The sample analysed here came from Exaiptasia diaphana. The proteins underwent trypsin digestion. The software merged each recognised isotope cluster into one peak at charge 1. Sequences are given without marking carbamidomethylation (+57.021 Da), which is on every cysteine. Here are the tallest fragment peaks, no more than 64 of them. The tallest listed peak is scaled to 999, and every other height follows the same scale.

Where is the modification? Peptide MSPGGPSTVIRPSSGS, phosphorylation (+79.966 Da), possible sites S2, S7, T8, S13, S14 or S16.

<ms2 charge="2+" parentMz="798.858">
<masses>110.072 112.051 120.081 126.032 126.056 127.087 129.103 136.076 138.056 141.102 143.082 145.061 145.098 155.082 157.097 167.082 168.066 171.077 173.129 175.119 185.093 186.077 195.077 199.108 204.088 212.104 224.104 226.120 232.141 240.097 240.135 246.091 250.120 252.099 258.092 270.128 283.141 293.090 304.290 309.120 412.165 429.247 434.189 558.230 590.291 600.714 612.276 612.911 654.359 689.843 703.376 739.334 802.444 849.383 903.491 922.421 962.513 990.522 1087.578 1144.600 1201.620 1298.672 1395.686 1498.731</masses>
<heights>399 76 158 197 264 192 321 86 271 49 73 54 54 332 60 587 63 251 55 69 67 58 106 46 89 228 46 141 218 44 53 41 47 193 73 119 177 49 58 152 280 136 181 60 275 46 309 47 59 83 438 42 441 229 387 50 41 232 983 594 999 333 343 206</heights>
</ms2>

The site that agrees with y11 at 1087.578, y12 at 1144.600 and y13 at 1201.620 is S2 and not S7. S2 fits y11 at 1087.578, y12 at 1144.600 and y13 at 1201.620; the alternative, T8, fails to. Take y11 at 1087.578, y12 at 1144.600 and y13 at 1201.620: this evidence fits S2 and not S13. The location is S2: MS[Phospho]PGGPSTVIRPSSGS.

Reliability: 99%
Matched peaks:
- internal-PG-CO, 127.087
- y2-H2O, 145.061
- internal-PG, 155.082
- internal-PS-CO, 157.097
- internal-PS-H2O, 167.082
- internal-PS, 185.093
- internal-PGG, 212.104
- b5-H3PO4, 412.165
- y5, 434.189
- y6, 590.291
- y7, 703.376
- y8, 802.444
- y9, 903.491
- y10, 990.522
- y11, 1087.578
- y12, 1144.600
- y13, 1201.620
- y14, 1298.672